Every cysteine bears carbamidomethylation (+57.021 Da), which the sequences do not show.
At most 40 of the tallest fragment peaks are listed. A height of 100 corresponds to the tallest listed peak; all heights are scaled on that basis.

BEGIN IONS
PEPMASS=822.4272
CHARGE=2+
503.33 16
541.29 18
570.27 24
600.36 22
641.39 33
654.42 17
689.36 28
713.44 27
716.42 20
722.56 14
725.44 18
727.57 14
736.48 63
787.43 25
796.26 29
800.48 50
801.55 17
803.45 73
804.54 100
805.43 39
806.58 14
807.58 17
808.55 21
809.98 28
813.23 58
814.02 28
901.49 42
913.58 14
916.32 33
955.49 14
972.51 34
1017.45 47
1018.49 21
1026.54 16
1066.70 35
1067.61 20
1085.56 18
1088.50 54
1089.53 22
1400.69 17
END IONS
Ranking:
  LSQNLATLNGEAWAR (prob. 99%)
Error: -1.7 ppm; Bonds covered: 7 of 14; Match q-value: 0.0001; Measured neutral mass: 1642.840 Da; Residues the ladder does not order: L1-S2, Q3-L5, G10-E11, A12-R15
Interpreted peaks:
ion	m/z
y7	803.45
p-H2O(2+)	813.23
y10	1088.50
y9	1017.45
y8	916.32
y6	689.36
y13-H2O(2+)	713.44
y10 iso1	1089.53
y9 iso1	1018.49
y4	503.33
y13(2+)	722.56
b9	955.49

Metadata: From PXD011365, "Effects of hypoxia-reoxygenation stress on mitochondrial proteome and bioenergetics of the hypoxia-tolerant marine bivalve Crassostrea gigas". The biological material was derived from Magallana gigas. Proteins were subjected to digestion with trypsin. Expect fragment mass errors of up to 0.5 m/z.